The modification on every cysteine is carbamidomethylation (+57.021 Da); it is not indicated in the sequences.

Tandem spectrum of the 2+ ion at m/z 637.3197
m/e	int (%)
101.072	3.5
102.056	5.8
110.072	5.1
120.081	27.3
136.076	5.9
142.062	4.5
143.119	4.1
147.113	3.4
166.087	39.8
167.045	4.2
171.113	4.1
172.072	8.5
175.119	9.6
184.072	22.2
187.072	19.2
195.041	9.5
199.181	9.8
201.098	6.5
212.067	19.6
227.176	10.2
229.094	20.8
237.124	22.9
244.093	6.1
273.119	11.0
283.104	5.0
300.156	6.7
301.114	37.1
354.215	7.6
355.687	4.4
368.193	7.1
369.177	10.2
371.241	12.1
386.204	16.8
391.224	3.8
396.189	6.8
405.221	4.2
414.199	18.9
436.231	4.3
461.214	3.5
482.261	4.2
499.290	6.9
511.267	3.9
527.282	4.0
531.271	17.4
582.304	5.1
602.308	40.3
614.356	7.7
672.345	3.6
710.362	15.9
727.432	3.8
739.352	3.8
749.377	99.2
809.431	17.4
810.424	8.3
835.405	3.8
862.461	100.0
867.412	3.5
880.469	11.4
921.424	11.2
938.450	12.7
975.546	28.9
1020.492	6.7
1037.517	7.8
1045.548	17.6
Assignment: NNPLYHAGAVAF
Posterior probability: 0.99
Alternatives: none
Modifications: none; Calculated mass: 1272.6251 Da; Precursor error: -0.2 ppm; Intensity explained: 26%; Cleavages seen: 8 of 11; Neutral mass: 1272.625 Da; Specificity: one end was not made by the enzyme
Peak assignments: 166.087 is y1 | 237.124 is y2 | 672.345 is y7 | 835.405 is y8 | 1045.548 is y10 | 229.094 is b2 | 739.352 is b6 | 867.412 is b8 | 938.450 is b9 | 1037.517 is b10 | 212.067 is b2-NH3 | 921.424 is b9-NH3 | 461.214 is b9-NH3²⁺ | 1020.492 is b10-NH3 | 201.098 is a2 | 511.267 is PLYH internal | 582.304 is PLYHA internal | 110.072 is Imm-H | 120.081 is Imm-F | 136.076 is Imm-Y

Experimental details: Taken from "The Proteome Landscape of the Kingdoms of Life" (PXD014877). Recorded for this sample: organism: Gallus gallus; fraction: high-pH fraction 7. Proteins were digested with trypsin. Spectra were acquired by HCD fragmentation; the instrument was Q Exactive.